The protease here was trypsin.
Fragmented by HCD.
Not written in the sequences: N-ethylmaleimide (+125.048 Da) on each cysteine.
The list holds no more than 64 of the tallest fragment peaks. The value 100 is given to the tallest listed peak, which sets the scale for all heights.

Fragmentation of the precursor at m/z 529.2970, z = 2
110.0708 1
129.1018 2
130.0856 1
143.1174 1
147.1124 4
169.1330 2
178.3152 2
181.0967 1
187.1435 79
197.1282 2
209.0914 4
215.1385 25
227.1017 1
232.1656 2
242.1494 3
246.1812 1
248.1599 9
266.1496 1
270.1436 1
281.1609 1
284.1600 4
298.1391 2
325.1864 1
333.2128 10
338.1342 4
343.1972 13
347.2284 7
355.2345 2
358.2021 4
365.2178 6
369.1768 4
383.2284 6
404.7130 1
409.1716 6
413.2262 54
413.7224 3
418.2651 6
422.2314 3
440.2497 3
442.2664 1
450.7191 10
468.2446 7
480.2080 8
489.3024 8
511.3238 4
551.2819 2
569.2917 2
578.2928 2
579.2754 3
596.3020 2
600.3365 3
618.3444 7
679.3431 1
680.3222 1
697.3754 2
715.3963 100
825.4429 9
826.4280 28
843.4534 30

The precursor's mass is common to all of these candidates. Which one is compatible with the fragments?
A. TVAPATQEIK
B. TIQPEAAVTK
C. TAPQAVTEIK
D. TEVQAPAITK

B fits best.

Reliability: very strong
Matched peaks:
ion	m/z
y(1)-H2O	129.1018
y(1)-NH3	130.0856
y(1)	147.1124
a(2)	187.1435
b(2)-H2O	197.1282
int. PE-H2O	209.0914
b(2)	215.1385
int. PE	227.1017
int. IQ	242.1494
y(2)	248.1599
int. PEA	298.1391
b(3)-H2O	325.1864
b(3)	343.1972
y(3)	347.2284
y(7)^2	358.2021
int. PEAA	369.1768
y(8)-H2O^2	413.2262
y(8)-NH3^2	413.7224
y(4)	418.2651
y(8)^2	422.2314
b(4)	440.2497
int. IQPE	468.2446
y(5)	489.3024
b(5)-H2O	551.2819
b(5)	569.2917
y(6)-H2O	600.3365
y(6)	618.3444
y(7)	715.3963
y(8)-H2O	825.4429
y(8)-NH3	826.4280
y(8)	843.4534